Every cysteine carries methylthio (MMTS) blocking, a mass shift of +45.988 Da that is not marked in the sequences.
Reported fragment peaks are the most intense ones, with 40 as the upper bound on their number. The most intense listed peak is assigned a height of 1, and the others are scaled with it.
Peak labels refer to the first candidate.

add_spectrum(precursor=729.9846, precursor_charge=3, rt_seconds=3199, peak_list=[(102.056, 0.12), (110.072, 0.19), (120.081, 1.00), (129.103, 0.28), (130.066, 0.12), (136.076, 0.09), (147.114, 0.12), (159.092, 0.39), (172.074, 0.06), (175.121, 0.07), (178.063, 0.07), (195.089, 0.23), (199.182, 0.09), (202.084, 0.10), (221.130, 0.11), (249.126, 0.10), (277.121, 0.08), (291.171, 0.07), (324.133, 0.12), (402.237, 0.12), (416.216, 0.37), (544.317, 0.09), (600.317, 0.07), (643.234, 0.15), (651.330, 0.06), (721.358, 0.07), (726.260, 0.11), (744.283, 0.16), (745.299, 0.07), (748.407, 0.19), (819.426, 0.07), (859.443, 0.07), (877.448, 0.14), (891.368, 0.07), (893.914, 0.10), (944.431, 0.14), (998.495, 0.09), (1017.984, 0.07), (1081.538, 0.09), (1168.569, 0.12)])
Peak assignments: immonium E (102.056); immonium H (110.072); immonium F (120.081); y(1)-H2O (129.103); y(1) (147.114); b(2) (195.089); int TF-CO (221.130); int TF (249.126); int FE (277.121); b(3) (324.133); y(4) (416.216); y(5) (544.317); b(6) (643.234); b(7) (744.283); y(7) (748.407); y(8)-H2O (859.443); y(8) (877.448); y(10) (1081.538); y(11) (1168.569)
Top hit: GHECGITFESGFEGFKPGDK (prob. 99%)
Modified residues: only the fixed ones
Chemical formula: C96H138N24O31S2
Share of listed intensity explained: 64%
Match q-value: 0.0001
From protein: Translation initiation factor IF-2, mitochondrial (IFM1, P25038)
Neutral mass: 2186.932 Da
Order not shown by the fragments: G1-H2, C4-I6, F8-E9, G11-F12, G14-F15, P17-D19

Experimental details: The sample was prepared from Saccharomyces cerevisiae. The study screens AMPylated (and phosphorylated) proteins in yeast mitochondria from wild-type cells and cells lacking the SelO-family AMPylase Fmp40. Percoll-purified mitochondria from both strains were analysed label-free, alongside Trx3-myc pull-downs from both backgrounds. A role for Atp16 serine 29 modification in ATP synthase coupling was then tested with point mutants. Sample conditions: material: mitochondria; method: Orbitrap Exploris 480, DDA positive mode. Protein cleavage by trypsin.